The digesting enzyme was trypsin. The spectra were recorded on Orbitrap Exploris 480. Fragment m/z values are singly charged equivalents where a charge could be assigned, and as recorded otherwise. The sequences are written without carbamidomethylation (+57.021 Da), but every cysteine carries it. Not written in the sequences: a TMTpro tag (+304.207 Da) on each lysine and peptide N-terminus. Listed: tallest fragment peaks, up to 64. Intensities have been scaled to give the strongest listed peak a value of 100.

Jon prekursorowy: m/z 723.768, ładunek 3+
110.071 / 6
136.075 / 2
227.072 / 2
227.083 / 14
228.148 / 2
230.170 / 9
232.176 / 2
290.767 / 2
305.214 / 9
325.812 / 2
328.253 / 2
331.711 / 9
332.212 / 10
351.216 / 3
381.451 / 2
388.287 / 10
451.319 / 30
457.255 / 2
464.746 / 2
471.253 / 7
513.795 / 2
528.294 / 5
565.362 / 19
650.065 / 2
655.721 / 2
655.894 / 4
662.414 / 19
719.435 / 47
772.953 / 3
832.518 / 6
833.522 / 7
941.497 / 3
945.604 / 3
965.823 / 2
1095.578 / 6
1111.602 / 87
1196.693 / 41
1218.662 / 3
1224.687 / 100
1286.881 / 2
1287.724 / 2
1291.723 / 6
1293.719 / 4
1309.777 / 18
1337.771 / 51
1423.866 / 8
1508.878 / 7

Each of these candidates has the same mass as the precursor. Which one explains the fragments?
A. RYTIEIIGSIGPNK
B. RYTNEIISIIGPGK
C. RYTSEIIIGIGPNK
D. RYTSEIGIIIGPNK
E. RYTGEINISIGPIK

Option D.

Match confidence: 99%
Interpreted peaks: b8 1224.69; b7 1111.60; b9 1337.77; y4 719.44; a8 1196.69; y1 451.32; y3 662.41; y2 565.36; a9 1309.78; intact tag 305.21; y3^2+ 331.71; b5^2+ 471.25; y5 832.52; b5 941.50; y6 945.60; Imm-Y 136.08